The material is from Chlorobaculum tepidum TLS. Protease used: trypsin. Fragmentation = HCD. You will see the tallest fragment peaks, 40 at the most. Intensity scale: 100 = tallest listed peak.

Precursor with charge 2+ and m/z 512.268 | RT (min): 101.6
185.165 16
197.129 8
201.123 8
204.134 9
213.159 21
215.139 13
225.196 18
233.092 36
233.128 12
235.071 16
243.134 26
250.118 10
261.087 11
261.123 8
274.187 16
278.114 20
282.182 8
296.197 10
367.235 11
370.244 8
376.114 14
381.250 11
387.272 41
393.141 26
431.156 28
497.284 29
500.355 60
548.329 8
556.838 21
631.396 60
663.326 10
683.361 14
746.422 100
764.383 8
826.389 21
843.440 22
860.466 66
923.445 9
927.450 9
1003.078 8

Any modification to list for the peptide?
None to report.

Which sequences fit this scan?
YNDMLLVR
P(correct): 99%

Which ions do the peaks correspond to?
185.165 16 int. LV-CO
197.129 8 unassigned
201.123 8 unassigned
204.134 9 unassigned
213.159 21 int. LV
215.139 13 unassigned
225.196 18 unassigned
233.092 36 unassigned
233.128 12 unassigned
235.071 16 unassigned
243.134 26 unassigned
250.118 10 a2
261.087 11 b2-NH3
261.123 8 unassigned
274.187 16 y2
278.114 20 b2
282.182 8 unassigned
296.197 10 unassigned
367.235 11 unassigned
370.244 8 y3-NH3
376.114 14 b3-NH3
381.250 11 unassigned
387.272 41 y3
393.141 26 b3
431.156 28 unassigned
497.284 29 unassigned
500.355 60 y4
548.329 8 unassigned
556.838 21 unassigned
631.396 60 y5
663.326 10 unassigned
683.361 14 unassigned
746.422 100 y6
764.383 8 unassigned
826.389 21 unassigned
843.440 22 y7-NH3
860.466 66 y7
923.445 9 unassigned
927.450 9 unassigned
1003.078 8 unassigned

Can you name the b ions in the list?
b2 and b3.

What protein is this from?
4-hydroxy-3-methylbut-2-en-1-yl diphosphate synthase (flavodoxin) (ispG, Q8KG23), residues 354 to 361.

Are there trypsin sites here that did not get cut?
Count: 0.

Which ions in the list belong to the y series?
y2, y3, y4, y5, y6 and y7.